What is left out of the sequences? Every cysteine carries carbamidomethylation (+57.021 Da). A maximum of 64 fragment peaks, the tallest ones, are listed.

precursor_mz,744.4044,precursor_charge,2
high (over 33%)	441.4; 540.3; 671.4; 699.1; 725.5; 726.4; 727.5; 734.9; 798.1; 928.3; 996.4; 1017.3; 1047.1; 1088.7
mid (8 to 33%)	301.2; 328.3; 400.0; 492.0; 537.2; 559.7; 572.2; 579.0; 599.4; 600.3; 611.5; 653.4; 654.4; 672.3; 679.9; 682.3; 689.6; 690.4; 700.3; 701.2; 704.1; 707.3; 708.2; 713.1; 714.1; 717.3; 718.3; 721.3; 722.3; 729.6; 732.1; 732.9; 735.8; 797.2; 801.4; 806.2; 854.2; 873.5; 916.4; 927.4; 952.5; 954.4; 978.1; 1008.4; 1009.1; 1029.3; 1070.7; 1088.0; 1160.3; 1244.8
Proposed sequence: NEGVATYAAAVLFR[+6.0201] (prob. 0.99)
Elemental formula: C61[13C]6H104N18O20
Mass error: +4.5 ppm
Source protein: Catenin beta-1 (Ctnnb1, Q02248)
Organism: Mus musculus
Peak identities: b3 = 301.2, y2 = 328.3, b4 = 400.0, y3 = 441.4, y4 = 540.3, b6 = 572.2, y5 = 611.5, y6 = 682.3, b7-H2O = 717.3, b7-NH3 = 718.3, b8 = 806.2, y8 = 916.4, y9 = 1017.3, b11-H2O = 1029.3, y10 = 1088.7, b12 = 1160.3, y12 = 1244.8

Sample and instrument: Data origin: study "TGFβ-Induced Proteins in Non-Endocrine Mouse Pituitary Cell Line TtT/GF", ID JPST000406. The sample analysed here came from Mus musculus. The sample: strain: TtT/GF; material: cultured cells; silac mix: vehicle (light) and SB431542 TGFβ receptor I inhibitor (heavy); fraction: fraction 8. The digest was prepared with trypsin. Spectra from LTQ Orbitrap. Fragment masses are of low resolution, good to about 0.5 m/z.